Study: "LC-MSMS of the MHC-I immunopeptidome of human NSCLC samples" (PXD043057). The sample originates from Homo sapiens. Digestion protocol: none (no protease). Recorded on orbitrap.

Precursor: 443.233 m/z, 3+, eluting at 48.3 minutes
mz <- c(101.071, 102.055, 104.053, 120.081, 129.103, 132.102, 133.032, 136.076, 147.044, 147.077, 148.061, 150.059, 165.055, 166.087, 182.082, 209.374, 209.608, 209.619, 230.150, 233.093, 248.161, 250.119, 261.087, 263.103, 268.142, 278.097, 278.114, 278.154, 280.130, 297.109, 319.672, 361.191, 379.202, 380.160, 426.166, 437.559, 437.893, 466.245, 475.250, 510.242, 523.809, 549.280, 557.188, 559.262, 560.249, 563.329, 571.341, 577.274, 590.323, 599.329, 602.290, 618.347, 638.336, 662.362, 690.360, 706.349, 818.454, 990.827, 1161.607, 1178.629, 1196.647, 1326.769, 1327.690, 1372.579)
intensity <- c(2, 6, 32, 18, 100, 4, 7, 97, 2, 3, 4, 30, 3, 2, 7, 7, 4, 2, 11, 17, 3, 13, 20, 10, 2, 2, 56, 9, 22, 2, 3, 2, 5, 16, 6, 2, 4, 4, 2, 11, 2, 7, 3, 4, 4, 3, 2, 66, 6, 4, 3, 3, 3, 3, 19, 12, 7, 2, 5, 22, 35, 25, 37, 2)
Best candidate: QRYEIKMTKM
Match confidence: high
Formula: C57H98N16O16S2 | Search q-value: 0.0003 | Neutral mass: 1326.677 Da
Ions assigned: a1 = 101.071; E immonium = 102.055; M immonium = 104.053; Y immonium = 136.076; y1 = 150.059; TK internal = 230.150; b2-NH3 = 268.142; y2 = 278.154; y5 2+ = 319.672; y3-H2O = 361.191; y3 = 379.202; precursor-NH3 3+ = 437.559; b7-H2O 2+ = 466.245; b7 2+ = 475.250; y4 = 510.242; a4 = 549.280; b4-H2O = 559.262; b4-NH3 = 560.249; b4 = 577.274; y5 = 638.336; a5 = 662.362; b5 = 690.360; b6 = 818.454; b9-NH3 = 1161.607; b9 = 1178.629; precursor = 1327.690